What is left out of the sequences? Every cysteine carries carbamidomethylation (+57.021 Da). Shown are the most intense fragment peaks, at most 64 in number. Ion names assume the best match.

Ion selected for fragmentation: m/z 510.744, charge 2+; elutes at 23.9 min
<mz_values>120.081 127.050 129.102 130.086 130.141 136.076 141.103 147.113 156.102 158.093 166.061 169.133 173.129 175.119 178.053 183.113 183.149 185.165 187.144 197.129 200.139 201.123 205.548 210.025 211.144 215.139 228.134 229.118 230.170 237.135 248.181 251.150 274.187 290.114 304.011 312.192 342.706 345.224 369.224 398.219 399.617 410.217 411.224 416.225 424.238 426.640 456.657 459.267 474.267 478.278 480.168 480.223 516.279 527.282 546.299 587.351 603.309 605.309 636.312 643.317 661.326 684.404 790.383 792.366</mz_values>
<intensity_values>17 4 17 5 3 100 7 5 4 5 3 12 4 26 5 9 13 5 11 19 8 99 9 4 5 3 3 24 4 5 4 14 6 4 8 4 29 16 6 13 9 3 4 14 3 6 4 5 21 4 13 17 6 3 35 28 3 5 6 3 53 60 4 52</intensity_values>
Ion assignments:
- y1 +R, 175.12
- y3 +GI, 345.22
- y4 +N, 459.27
- y5 +S, 546.30
- y6 +D, 661.33
- y7 +M, 792.37
- b2 +DL, 229.12
- y1-NH3, 158.09
- y6-H2O, 643.32
- a2, 201.12
Candidates:
1. DLMDSNGIR (confidence 99%)
Modifications: none | Calculated mass: 1019.4706 Da | Source protein: DnaJ homolog subfamily C member 13 (DNAJC13, O75165) | Position in protein: 929-937 | Taxon: Homo sapiens

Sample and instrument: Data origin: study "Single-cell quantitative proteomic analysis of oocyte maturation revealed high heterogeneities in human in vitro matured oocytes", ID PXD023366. The sample derives from Homo sapiens. Experimental condition: material: oocyte (single cell); time: germinal vesicle stage; treatment: none (immature). For digestion, trypsin was used. Mass spectrometer: Q Exactive HF. Fragmentation method: HCD.